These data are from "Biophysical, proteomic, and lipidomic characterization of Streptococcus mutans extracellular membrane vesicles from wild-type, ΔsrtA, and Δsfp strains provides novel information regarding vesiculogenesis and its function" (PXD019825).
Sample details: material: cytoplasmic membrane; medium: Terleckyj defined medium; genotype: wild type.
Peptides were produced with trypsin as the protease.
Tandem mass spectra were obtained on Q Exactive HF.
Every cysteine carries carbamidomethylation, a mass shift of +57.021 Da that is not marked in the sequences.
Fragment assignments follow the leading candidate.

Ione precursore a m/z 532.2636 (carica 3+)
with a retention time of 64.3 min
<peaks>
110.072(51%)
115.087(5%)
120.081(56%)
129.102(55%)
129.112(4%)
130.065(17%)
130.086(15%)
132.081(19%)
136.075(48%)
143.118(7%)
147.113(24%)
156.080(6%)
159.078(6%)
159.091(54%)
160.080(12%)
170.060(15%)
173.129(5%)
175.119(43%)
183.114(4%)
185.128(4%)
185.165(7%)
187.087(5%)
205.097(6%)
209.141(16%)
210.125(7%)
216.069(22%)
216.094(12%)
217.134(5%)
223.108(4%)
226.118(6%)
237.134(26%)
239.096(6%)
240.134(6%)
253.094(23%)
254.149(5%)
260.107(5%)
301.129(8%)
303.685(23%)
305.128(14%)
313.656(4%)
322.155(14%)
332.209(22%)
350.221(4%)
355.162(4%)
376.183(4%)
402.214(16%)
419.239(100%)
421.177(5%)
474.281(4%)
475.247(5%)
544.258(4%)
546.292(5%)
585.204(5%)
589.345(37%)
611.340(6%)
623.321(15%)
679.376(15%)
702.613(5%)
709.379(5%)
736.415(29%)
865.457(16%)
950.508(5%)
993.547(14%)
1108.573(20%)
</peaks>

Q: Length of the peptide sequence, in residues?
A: Length: 12 residues.

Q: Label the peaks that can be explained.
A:
* 175.119 = y1
* 419.239 = y3
* 210.125 = y3++
* 589.345 = y5
* 736.415 = y6
* 865.457 = y7
* 993.547 = y8
* 1108.573 = y9
* 623.321 = y10++
* 402.214 = y3-NH3
* 322.155 = a2
* 205.097 = internal-FG
* 253.094 = internal-HD
* 301.129 = internal-YH
* 110.072 = H immonium
* 120.081 = F immonium
* 129.112 = R immonium
* 136.075 = Y immonium
* 159.091 = W immonium

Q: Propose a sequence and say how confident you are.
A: {"WYHDKEFGLPFR": 0.99}

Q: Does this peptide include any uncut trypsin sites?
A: Yes: after K5 (1 in all).

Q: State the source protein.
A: SseB family protein (IGS65_008415, A0AAX1K266), residues 191 to 202.

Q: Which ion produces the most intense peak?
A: You are looking at y3 at m/z 419.239, which corresponds to the last 3 residues (PFR), charge 1+.

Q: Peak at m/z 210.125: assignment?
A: m/z 210.125 = y3++; the last 3 residues (PFR), charge 2+.